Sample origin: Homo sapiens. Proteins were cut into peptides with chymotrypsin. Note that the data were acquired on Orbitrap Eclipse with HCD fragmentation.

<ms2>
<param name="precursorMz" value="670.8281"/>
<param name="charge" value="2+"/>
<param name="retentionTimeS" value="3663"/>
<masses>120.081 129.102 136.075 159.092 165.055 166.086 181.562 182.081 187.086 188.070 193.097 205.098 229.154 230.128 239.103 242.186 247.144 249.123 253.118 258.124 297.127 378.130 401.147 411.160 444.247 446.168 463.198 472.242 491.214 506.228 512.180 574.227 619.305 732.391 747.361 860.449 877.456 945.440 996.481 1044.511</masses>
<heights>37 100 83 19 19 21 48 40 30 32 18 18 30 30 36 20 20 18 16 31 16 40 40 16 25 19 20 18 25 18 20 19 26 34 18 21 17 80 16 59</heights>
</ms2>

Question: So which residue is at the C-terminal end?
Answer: The residue is tyrosine (Y).

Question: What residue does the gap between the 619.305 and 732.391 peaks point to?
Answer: gap=113.086; residue=leucine or isoleucine (L/I); residue mass=113.084

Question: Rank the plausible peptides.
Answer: IKDDFLQQNGY
Match probability: 99%

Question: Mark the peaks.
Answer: 120.081 (imm F), 136.075 (imm Y), 182.081 (y1), 239.103 (y2), 242.186 (b2), 378.130 (int DDF), 444.247 (a4), 472.242 (b4), 491.214 (int DDFL), 619.305 (b5), 732.391 (b6), 860.449 (b7)